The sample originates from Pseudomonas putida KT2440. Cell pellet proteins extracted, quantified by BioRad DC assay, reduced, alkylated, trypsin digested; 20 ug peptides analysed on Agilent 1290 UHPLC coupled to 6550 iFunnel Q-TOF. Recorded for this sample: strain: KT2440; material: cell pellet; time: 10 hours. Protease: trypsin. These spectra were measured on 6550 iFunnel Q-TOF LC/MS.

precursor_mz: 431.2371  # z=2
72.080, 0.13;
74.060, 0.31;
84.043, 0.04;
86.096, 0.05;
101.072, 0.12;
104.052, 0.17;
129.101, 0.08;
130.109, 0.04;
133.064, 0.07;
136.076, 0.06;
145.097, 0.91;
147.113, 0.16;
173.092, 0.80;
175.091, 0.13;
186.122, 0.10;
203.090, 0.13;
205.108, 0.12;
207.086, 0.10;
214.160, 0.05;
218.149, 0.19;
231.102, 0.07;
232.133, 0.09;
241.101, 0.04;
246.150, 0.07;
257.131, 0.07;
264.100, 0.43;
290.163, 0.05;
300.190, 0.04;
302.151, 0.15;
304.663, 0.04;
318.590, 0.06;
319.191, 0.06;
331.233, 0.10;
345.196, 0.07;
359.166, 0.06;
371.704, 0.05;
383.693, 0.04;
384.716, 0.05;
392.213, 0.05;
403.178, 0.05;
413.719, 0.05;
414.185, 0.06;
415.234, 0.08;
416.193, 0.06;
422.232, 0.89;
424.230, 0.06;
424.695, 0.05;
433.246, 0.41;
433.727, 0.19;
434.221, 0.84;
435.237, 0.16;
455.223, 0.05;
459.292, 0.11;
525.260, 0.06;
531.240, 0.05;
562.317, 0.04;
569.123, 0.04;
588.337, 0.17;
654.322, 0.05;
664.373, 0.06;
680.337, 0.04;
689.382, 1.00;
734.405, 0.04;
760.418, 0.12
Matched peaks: 74.060 a1 | 84.043 imm E-H2O | 86.096 imm L/I | 101.072 imm Q | 129.101 y1-H2O | 145.097 a2 | 147.113 y1 | 173.092 b2 | 218.149 y2 | 331.233 y3 | 345.196 y6^2 | 371.704 y7-H2O^2 | 403.178 b4 | 422.232 precursor-H2O^2 | 459.292 y4 | 531.240 b5 | 588.337 y5 | 689.382 y6 | 760.418 y7
Possible identities:
1. TATEQIAK [90%]
Elemental formula: C36H64N10O14 | Theoretical neutral mass: 860.4603 Da | Mass error: -0.8 ppm | Share of listed intensity explained: 52% | Bonds covered: 7 of 7 | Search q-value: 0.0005 | Order not shown by the fragments: none